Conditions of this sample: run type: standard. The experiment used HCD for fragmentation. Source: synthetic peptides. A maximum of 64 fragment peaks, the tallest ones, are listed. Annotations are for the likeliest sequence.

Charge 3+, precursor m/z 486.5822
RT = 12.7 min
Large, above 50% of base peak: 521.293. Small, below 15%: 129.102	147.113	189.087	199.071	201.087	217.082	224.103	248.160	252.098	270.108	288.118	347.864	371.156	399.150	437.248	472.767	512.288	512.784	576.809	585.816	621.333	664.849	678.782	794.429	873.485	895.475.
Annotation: 147.113 [y(1)+] | 248.160 [y(2)+] | 873.485 [y(9)+] | 437.248 [y(9)++] | 472.767 [y(10)++] | 521.293 [y(11)++] | 585.816 [y(12)++] | 621.333 [y(13)++] | 664.849 [y(14)++] | 217.082 [b(2)+] | 288.118 [b(3)+] | 129.102 [y(1)-H2O+] | 512.288 [y(11)-H2O++] | 512.784 [y(11)-NH3++] | 576.809 [y(12)-H2O++] | 199.071 [b(2)-H2O+] | 270.108 [b(3)-H2O+] | 399.150 [b(4)-H2O+] | 189.087 [a(2)+] | 201.087 [int(AE)]
Best match: ESAEPAGQARAAATK
Certainty: very high
Elemental formula: C59H100N20O23
Calculated mass: 1456.7270 Da
Precursor error: -1.5 ppm
Precursor neutral mass: 1456.725 Da
Residues the ladder does not order: G7-A13